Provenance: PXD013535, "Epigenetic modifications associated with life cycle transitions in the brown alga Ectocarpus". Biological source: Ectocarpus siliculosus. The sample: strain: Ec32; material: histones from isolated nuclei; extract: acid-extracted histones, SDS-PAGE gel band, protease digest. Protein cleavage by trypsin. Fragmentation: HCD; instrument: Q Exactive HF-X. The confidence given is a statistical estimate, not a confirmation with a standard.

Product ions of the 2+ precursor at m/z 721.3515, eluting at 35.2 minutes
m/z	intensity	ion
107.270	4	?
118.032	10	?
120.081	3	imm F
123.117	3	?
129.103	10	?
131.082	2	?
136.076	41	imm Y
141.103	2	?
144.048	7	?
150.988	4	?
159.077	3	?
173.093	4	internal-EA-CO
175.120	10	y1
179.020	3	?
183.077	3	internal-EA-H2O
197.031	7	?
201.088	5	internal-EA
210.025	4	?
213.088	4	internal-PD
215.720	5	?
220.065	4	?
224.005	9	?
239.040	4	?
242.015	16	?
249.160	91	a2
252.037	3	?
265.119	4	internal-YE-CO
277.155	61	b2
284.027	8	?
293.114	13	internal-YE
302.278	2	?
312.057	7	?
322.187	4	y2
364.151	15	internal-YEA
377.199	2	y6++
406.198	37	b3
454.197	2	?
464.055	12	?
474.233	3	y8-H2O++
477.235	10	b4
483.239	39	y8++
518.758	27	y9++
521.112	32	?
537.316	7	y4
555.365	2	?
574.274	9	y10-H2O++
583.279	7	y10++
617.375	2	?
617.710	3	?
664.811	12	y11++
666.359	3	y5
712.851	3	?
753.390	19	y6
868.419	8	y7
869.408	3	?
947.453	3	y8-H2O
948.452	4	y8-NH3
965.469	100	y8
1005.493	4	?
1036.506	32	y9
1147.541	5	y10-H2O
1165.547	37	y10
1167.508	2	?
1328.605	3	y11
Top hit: LYEAPDSESKFR
Estimated confidence: 99%
Modified residues: none
Calculated mass: 1440.6885 Da
Precursor error: -0.0 ppm
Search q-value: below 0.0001
Protein match: Uncharacterized protein (Esi_0103_0021, D8LCE7)
Position in protein: 82-93
Organism: Ectocarpus siliculosus
Stretches of unproven order: S9-K10